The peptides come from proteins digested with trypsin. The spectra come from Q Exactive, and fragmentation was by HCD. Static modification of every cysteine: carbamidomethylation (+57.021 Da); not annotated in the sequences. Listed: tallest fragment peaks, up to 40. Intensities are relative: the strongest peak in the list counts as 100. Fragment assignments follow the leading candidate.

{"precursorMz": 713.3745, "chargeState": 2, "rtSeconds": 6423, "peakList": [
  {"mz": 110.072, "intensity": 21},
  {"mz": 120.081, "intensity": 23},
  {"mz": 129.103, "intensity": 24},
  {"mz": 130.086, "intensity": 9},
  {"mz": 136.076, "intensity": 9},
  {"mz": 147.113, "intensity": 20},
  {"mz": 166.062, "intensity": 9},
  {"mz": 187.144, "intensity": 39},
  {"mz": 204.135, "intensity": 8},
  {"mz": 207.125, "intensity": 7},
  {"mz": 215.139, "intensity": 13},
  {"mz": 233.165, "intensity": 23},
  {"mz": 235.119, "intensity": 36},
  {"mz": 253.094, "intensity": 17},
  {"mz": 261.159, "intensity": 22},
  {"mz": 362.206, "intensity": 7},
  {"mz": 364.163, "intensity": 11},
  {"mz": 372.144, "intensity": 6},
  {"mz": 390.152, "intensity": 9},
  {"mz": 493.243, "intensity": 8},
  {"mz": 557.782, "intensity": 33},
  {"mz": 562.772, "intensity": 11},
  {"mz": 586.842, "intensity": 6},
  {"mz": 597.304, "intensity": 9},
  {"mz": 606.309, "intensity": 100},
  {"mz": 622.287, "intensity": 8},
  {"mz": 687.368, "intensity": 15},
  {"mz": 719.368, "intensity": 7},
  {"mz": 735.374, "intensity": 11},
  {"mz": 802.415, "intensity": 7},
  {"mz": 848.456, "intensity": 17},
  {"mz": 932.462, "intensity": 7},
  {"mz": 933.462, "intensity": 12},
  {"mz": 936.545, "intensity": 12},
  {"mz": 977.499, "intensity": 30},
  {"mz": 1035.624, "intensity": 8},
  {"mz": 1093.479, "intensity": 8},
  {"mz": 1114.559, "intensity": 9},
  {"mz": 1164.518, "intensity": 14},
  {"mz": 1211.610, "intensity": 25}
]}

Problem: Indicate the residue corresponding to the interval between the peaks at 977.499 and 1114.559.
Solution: Gap 137.060: histidine (H), residue mass 137.059.

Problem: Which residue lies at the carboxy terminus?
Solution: Lysine, i.e. K.

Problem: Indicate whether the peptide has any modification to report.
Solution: No, none.

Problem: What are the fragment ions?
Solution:
* 147.113 = y_1 +K
* 261.159 = y_2 +N
* 362.206 = y_3 +T
* 493.243 = y_4 +M
* 622.287 = y_5 +E
* 735.374 = y_6 +L
* 848.456 = y_7 +I
* 977.499 = y_8 +E
* 1114.559 = y_9 +H
* 557.782 = y_9 2+
* 1211.610 = y_10 +P
* 606.309 = y_10 2+
* 215.139 = b_2 +TL
* 129.103 = y_1-H2O
* 130.086 = y_1-NH3
* 597.304 = y_10-H2O 2+
* 187.144 = a_2
* 207.125 = int(PH-CO)
* 235.119 = int(PH)
* 364.163 = int(PHE)
* 719.368 = int(PHEILE)
* 110.072 = imm(H)

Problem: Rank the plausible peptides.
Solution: TLPHEILEMTNK
Probability correct: 0.99

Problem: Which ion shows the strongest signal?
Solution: That peak, m/z 606.309, is y_10 2+: the last 10 residues (PHEILEMTNK), charge 2+.